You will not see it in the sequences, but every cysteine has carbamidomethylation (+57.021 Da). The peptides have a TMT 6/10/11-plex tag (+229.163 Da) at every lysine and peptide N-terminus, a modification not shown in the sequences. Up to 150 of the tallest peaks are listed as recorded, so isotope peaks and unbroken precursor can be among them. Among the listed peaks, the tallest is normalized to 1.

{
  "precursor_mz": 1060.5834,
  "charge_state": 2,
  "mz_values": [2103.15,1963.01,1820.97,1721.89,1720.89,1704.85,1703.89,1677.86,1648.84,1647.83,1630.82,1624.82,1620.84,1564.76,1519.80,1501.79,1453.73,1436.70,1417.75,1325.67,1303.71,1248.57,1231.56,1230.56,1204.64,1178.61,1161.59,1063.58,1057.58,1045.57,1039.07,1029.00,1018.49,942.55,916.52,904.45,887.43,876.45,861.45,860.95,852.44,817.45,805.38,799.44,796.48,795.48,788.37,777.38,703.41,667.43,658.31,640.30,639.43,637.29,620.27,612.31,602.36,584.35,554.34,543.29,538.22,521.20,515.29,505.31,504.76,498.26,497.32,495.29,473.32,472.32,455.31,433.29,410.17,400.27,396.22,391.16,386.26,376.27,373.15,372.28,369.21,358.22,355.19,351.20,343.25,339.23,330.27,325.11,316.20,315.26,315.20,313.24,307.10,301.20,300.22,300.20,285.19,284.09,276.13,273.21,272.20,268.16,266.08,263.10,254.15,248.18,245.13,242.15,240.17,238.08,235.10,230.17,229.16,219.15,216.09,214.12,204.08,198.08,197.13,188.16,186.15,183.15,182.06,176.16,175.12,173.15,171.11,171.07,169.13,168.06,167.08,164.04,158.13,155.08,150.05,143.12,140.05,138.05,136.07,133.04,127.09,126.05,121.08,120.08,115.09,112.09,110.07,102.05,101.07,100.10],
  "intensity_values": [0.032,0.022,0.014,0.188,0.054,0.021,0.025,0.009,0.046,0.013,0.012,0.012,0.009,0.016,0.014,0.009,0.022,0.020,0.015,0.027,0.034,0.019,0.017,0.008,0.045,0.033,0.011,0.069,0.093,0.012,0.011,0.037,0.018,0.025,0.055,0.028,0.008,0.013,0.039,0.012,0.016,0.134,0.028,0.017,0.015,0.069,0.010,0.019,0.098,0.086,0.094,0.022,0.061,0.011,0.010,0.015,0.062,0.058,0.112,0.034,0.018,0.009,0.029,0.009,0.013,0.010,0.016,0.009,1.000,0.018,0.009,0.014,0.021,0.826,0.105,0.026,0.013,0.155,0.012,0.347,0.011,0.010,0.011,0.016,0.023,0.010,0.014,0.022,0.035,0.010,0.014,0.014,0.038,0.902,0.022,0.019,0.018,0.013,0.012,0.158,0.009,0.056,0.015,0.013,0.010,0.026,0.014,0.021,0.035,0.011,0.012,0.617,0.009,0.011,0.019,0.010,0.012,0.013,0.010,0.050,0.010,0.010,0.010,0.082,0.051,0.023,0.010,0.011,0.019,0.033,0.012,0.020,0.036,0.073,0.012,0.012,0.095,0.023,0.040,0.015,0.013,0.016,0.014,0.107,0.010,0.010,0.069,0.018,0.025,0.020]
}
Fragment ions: 101.07 is Q immonium, 102.05 is E immonium, 120.08 is F immonium, 121.08 is F immonium isotope, 127.09 is int. PG-CO, 143.12 is int. GI-CO, 155.08 is int. PG, 169.13 is int. VP-CO, 171.11 is int. GI, 197.13 is int. VP, 198.08 is int. NT-H2O, 214.12 is int. VN, 216.09 is int. NT, 230.17 is cleaved tag, 235.10 is int. FD-CO, 242.15 is int. IQ, 254.15 is int. VPG, 263.10 is int. FD, 268.16 is int. PGI, 273.21 is a1, 276.13 is int. QF, 301.20 is b1, 372.28 is a2, 376.27 is y1, 391.16 is int. QFD, 396.22 is int. PGIQ, 400.27 is b2, 410.17 is int. FDF, 455.31 is y2-H2O, 473.32 is y2, 497.32 is b3, 538.22 is int. QFDF, 543.29 is int. PGIQF, 554.34 is b4, 584.35 is y3-H2O, 602.36 is y3, 639.43 is a5, 658.31 is int. PGIQFD, 667.43 is b5, 703.41 is y4, 795.48 is b6, 796.48 is b6 isotope, 799.44 is y5-H2O, 817.45 is y5, 852.44 is y13-NH3++, 860.95 is y13++, 916.52 is y6, 942.55 is b7, 1045.57 is y7-H2O, 1057.58 is b8, 1063.58 is y7, 1161.59 is y8-NH3, 1178.61 is y8, 1204.64 is b9, 1303.71 is b10, 1325.67 is y9, 1417.75 is b11, 1436.70 is y10-NH3, 1453.73 is y10, 1630.82 is b13-NH3, 1647.83 is b13, 1720.89 is y13
Leading candidate: AVPGIQFDFVNTEPK (0.99)
Chemical formula: C93[13C]8H156N20[15N]2O27
Theoretical neutral mass: 2119.1719 Da
Cleavages seen: 14 of 14
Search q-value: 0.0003
Source protein: Hyaluronan/mRNA-binding protein domain-containing protein (NEMVEDRAFT_v1g240667, A7RTY8)
Precursor neutral mass: 2119.152 Da
Order taken from the database: none

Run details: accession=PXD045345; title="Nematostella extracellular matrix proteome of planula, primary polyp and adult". The material is from Nematostella vectensis. Sample conditions: material: decellularized mesoglea (extracellular matrix). Protease for the digest: trypsin. Note that the instrument was Q Exactive.